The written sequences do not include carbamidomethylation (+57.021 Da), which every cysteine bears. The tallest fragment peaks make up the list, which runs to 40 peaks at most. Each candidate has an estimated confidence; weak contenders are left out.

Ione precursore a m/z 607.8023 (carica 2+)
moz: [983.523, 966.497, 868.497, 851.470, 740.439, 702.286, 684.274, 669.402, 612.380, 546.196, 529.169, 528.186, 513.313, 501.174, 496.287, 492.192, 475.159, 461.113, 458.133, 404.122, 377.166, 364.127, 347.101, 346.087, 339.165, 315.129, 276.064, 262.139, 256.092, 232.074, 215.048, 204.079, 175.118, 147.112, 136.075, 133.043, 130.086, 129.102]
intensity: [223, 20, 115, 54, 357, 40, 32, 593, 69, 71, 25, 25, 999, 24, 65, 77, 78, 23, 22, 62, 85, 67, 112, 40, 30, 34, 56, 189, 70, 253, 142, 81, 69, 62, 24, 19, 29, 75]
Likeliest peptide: ACDQAGVPLQR
Confidence: very high
Modifications: only the fixed ones
Elemental formula: C49H83N17O17S
Precursor error: +2.2 ppm
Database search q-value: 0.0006
Protein match: Probable M18 family aminopeptidase 2 (apeB, I7FLC6)
Position in protein: 350-360
Protein's organism: Mycolicibacterium smegmatis
Termini: one end was not made by the enzyme
Order taken from the database: A1-C2, P8-Q10
Interpreted peaks:
- y4, 513.313
- y6, 669.402
- y7, 740.439
- b2, 232.074
- y9, 983.523
- y8, 868.497
- b3, 347.101
- a2, 204.079
- b4, 475.159
- b5, 546.196
- y1, 175.118
- y5, 612.380
- y4-NH3, 496.287
- int. CDQ, 404.122
- int. CD, 276.064
- y8-NH3, 851.470
- b7, 702.286
- int. DQA, 315.129
- b7-H2O, 684.274
- b5-NH3, 529.169
- b5-H2O, 528.186
- b4-NH3, 458.133
- y9-NH3, 966.497
- C(cam) immonium, 133.043

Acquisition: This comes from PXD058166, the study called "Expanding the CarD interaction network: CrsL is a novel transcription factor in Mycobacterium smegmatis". Source species: Mycolicibacterium smegmatis. Experimental condition: material: cells; genotype: ApeB-FLAG; treatment: anhydrotetracycline induction; dose: 10 ng/mL anhydrotetracycline; time: stationary phase (24 h); medium: Middlebrook 7H9 with 0.2% glycerol and 0.05% Tween 80; extract: anti-FLAG immunoprecipitation eluate. Digestion enzyme: trypsin. Mass spectrometer: Orbitrap Fusion Lumos. Fragmentation method: HCD.